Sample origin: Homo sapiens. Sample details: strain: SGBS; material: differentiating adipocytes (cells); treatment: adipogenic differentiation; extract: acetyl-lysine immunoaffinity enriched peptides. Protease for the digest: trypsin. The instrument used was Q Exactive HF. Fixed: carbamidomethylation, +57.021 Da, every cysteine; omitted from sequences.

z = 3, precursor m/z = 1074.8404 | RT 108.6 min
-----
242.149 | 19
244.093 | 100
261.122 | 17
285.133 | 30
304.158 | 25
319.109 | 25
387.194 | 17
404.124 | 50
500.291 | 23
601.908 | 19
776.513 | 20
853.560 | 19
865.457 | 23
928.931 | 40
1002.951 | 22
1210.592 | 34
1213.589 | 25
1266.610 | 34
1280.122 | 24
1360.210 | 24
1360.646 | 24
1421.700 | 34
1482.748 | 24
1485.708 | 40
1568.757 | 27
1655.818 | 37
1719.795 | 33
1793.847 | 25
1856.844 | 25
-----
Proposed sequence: DQCTGLQGFLVFHSFGGGTGSGFTSLLM(ox)ER, fairly confident
Modified residues: oxidation on M28
Precursor error: +2.6 ppm
Bond coverage: 9 of 29
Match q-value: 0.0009
Precursor neutral mass: 3221.499 Da
Order not fixed by the main ion series: D1-Q2, T4-Q7, G8-F12, S14-F15, G16-T19, G20-F23, T24-M28, E29-R30
Annotation:
242.149 → int. LQ
244.093 → b2
285.133 → int. FH
304.158 → y2
319.109 → int. CTG
404.124 → b3
865.457 → y7
928.931 → y18²⁺
1210.592 → y23²⁺
1213.589 → y11
1421.700 → y15-CH4SO
1485.708 → y15
1719.795 → y17
1856.844 → y18